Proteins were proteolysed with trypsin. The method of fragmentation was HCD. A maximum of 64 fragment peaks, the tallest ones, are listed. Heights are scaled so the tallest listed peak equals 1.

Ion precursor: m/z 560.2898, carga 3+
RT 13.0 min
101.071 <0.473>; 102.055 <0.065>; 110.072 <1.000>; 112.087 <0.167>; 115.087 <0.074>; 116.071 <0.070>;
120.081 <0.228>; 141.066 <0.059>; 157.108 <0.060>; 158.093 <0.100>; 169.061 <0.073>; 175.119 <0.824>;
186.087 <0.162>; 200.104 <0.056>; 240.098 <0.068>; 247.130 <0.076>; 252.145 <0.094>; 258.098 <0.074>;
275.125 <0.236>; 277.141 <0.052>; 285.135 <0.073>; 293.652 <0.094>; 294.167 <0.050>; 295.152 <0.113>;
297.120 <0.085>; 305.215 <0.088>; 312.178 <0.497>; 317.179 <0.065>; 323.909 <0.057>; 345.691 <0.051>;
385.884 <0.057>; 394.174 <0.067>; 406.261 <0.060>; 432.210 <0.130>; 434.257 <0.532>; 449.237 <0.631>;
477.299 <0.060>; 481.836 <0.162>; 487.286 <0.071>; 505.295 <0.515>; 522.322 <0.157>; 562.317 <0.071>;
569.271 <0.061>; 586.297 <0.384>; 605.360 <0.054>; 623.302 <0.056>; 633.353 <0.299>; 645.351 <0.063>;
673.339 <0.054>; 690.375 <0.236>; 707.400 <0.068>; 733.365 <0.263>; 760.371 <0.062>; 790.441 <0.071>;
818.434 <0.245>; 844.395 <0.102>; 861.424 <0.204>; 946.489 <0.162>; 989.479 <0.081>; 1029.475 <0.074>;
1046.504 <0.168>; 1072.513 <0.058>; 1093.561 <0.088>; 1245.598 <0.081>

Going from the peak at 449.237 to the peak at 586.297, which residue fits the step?
gap=137.060; residue=histidine (H); residue mass=137.059

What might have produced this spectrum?
[TMTpro]-EAQGQQFHHHR
Match confidence: 99%

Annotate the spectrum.
- y1 +R, 175.119
- y2 +H, 312.178
- y3 +H, 449.237
- y4 +H, 586.297
- y4²⁺, 293.652
- y5 +F, 733.365
- y6 +Q, 861.424
- y7 +Q, 989.479
- y8 +G, 1046.504
- y10 +AQ, 1245.598
- y10²⁺, 623.302
- b1 +[TMTpro]-E, 434.257
- b2 +A, 505.295
- b3 +Q, 633.353
- b4 +G, 690.375
- b5 +Q, 818.434
- b6 +Q, 946.489
- b7 +F, 1093.561
- y1-H2O, 157.108
- y1-NH3, 158.093
- y2-H2O, 294.167
- y2-NH3, 295.152
- y3-NH3, 432.210
- y4-NH3, 569.271
- y6-NH3, 844.395
- y8-NH3, 1029.475
- b2-H2O, 487.286
- a1, 406.261
- a2, 477.299
- a3, 605.360
- a5, 790.441
- internal-QG, 186.087
- internal-AQ, 200.104
- internal-HH-CO, 247.130
- internal-HH, 275.125
- internal-FH, 285.135
- Q immonium, 101.071
- E immonium, 102.055
- H immonium, 110.072
- R-NH3 immonium, 112.087
- F immonium, 120.081
- tag ion, 305.215